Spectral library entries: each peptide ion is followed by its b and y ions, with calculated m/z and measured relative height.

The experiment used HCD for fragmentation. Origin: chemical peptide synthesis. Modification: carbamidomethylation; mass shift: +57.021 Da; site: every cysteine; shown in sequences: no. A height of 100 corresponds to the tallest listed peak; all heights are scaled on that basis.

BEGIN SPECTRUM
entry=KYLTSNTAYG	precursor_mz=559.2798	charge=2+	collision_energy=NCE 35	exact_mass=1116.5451
"mz","int","Ion"
"239.103","100","y2"
"292.166","4","b2"
"310.140","2","y3"
"404.714","13","b7 2+"
"405.250","12","b3"
"506.297","7","b4"
"593.329","7","b5"
"707.372","14","b6"
"808.420","23","b7"
"879.457","46","b8"
END SPECTRUM

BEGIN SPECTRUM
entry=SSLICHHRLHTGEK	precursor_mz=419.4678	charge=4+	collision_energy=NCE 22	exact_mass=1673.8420
"mz","int","Ion"
"147.113","5","y1"
"175.071","11","b2"
"425.544","12","y10 3+"
"463.239","38","y11 3+"
"489.267","5","y8 2+"
"500.933","100","y12 3+"
"510.253","3","b13 3+"
"529.944","50","y13 3+"
"557.797","5","y9 2+"
"637.812","16","y10 2+"
"694.354","6","y11 2+"
END SPECTRUM

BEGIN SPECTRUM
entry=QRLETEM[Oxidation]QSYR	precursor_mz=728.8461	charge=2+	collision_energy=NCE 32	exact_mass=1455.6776
"mz","int","Ion"
"175.119","100","y1"
"285.167","50","b2"
"527.294","50","b4"
"553.273","25","y4"
"700.308","25","y5"
"757.384","75","b6"
"930.399","25","y7"
"1172.525","25","y9"
END SPECTRUM

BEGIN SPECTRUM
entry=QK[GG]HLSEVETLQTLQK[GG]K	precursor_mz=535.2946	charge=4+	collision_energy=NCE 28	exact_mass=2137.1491
"mz","int","Ion"
"147.113","11","y1"
"315.700","8","y4 2+"
"366.224","9","y5 2+"
"371.204","8","b2"
"389.251","22","y2"
"419.214","5","b6 2+"
"430.253","6","y6 2+"
"468.749","12","b7 2+"
"486.795","3","y7 2+"
"503.595","3","b12 3+"
"508.263","16","b3"
"517.309","58","y3"
"533.270","28","b8 2+"
"583.794","80","b9 2+"
"630.393","53","y4"
"640.336","27","b10 2+"
"704.365","12","b11 2+"
"731.441","100","y5"
"754.889","10","b12 2+"
"759.412","4","y12 2+"
"837.421","5","b6"
"859.500","29","y6"
"936.490","5","b7"
"1065.532","3","b8"
END SPECTRUM

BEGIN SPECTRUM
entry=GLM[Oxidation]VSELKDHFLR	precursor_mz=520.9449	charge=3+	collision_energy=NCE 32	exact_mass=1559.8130
"mz","int","Ion"
"171.113","28","b2"
"175.119","12","y1"
"286.669","5","y4 2+"
"288.203","6","y2"
"318.148","25","b3"
"344.182","3","y5 2+"
"408.230","8","y6 2+"
"417.217","2","b4"
"435.271","12","y3"
"464.772","24","y7 2+"
"529.293","9","y8 2+"
"572.330","29","y4"
"572.809","100","y9 2+"
"622.343","86","y10 2+"
"687.357","31","y5"
"695.861","80","y11 2+"
"815.452","20","y6"
"928.536","10","y7"
"1057.579","5","y8"
"1144.611","11","y9"
END SPECTRUM

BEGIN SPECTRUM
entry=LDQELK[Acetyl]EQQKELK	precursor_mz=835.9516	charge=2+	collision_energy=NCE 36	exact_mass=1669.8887
"mz","int","Ion"
"147.113","64","y1"
"229.118","42","b2"
"260.197","62","y2"
"357.177","82","b3"
"389.239","28","y3"
"486.219","71","b4"
"517.334","56","y4"
"536.803","8","y8 2+"
"593.346","9","y9 2+"
"599.304","9","b5"
"645.393","29","y5"
"769.409","6","b6"
"773.452","37","y6"
"779.410","7","y12 2+"
"902.494","100","y7"
"1072.600","95","y8"
"1185.684","69","y9"
"1314.726","29","y10"
"1411.706","9","b11"
END SPECTRUM

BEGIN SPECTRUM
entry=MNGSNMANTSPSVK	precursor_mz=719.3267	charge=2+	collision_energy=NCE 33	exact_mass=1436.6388
"mz","int","Ion"
"147.113","25","y1"
"246.091","37","b2"
"246.181","7","y2"
"303.112","17","b3"
"333.213","7","y3"
"430.266","97","y4"
"504.187","10","b5"
"517.298","34","y5"
"618.346","24","y6"
"732.389","60","y7"
"803.426","100","y8"
"934.466","40","y9"
"1048.509","34","y10"
"1135.541","14","y11"
"1192.563","39","y12"
"1306.606","13","y13"
END SPECTRUM

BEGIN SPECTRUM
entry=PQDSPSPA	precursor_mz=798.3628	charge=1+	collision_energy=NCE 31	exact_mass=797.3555
"mz","int","Ion"
"187.108","95","y2"
"226.119","46","b2"
"274.140","7","y3"
"341.146","43","b3"
"371.193","46","y4"
"428.178","100","b4"
"458.225","17","y5"
"525.230","13","b5"
"612.262","48","b6"
END SPECTRUM

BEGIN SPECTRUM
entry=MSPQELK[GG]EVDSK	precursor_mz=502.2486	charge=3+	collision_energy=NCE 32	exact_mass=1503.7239
"mz","int","Ion"
"147.113","14","y1"
"219.080","35","b2"
"234.145","77","y2"
"349.172","25","y3"
"410.214","5","y6 2+"
"444.191","2","b4"
"448.240","22","y4"
"466.756","4","y7 2+"
"573.234","4","b5"
"577.283","44","y5"
"595.307","5","y9 2+"
"643.833","100","y10 2+"
"686.318","3","b6"
"687.349","21","y11 2+"
"819.421","24","y6"
"932.505","16","y7"
"1061.547","25","y8"
"1189.606","8","y9"
END SPECTRUM

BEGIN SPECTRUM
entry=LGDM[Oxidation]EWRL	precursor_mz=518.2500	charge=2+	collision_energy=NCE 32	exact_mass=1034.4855
"mz","int","Ion"
"132.102","8","y1"
"171.113","18","b2"
"286.140","15","b3"
"288.203","19","y2"
"375.684","9","y5 2+"
"433.197","7","y6 2+"
"452.703","4","b7 2+"
"461.708","7","y7 2+"
"474.282","38","y3"
"562.218","2","b5"
"603.325","30","y4"
"750.360","24","y5"
"865.387","26","y6"
"904.398","7","b7"
"922.409","100","y7"
END SPECTRUM

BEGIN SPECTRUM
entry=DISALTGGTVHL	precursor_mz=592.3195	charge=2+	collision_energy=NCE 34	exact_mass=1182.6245
"mz","int","Ion"
"132.102","3","y1"
"229.118","57","b2"
"269.161","100","y2"
"316.150","24","b3"
"342.687","2","y7 2+"
"368.229","15","y3"
"387.187","23","b4"
"399.229","2","y8 2+"
"469.277","9","y4"
"500.271","5","b5"
"526.298","12","y5"
"583.320","51","y6"
"601.319","3","b6"
"684.367","82","y7"
"797.452","36","y8"
"868.489","18","y9"
"955.521","55","y10"
END SPECTRUM

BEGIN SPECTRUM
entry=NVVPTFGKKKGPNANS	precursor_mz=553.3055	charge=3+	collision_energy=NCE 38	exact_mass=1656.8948
"mz","int","Ion"
"106.050","8","y1"
"214.119","81","b2"
"220.093","6","y2"
"313.187","16","b3"
"472.270","1","y9 2+"
"500.780","7","y10 2+"
"502.226","6","y5"
"550.335","3","b10 2+"
"559.247","10","y6"
"574.315","24","y11 2+"
"624.838","21","y12 2+"
"673.365","100","y13 2+"
"687.342","18","y7"
"722.899","28","y14 2+"
"815.437","16","y8"
"943.532","7","y9"
"1000.553","20","y10"
"1147.622","16","y11"
"1248.670","10","y12"
"1345.722","2","y13"
END SPECTRUM